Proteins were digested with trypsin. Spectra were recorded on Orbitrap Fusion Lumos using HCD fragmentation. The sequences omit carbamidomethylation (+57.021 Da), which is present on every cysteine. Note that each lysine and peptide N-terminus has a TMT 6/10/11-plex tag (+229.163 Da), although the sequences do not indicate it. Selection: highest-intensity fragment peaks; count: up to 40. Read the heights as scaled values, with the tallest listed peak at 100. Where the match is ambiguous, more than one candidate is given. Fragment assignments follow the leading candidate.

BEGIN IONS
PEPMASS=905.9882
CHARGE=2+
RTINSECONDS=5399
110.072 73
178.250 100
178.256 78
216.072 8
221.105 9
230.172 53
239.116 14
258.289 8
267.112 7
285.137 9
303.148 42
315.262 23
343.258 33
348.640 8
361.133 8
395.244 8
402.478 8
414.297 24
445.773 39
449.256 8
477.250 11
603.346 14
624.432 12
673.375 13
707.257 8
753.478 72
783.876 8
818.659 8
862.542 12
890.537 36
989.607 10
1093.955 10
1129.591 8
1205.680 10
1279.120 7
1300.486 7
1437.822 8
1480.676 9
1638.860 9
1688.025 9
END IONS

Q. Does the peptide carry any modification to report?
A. Negative.

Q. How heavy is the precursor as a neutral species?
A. 1809.962 Da = 2 × (m/z − 1.00728).

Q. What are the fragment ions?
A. y2 = 303.148 | b1 = 343.258 | b2 = 414.297 | b4 = 624.432 | b5 = 753.478 | b6 = 890.537 | b7 = 989.607 | b9 = 1205.680 | b9^2 = 603.346 | y2-H2O = 285.137 | a1 = 315.262 | a6 = 862.542 | internal-TH-H2O = 221.105 | internal-TH = 239.116 | internal-EH = 267.112 | internal-PLEH = 477.250 | imm(H) = 110.072 | whole tag = 230.172

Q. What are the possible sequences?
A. LAPLEHVTDTTTHF
Estimated probability: 0.99

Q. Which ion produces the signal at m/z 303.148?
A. The ion y2 gives the peak at m/z 303.148; it corresponds to the last 2 residues (HF), charge 1+.

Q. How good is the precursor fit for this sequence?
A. The error is +8.5 ppm relative to the theoretical m/z of 905.9805.

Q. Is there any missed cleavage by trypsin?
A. No site was missed.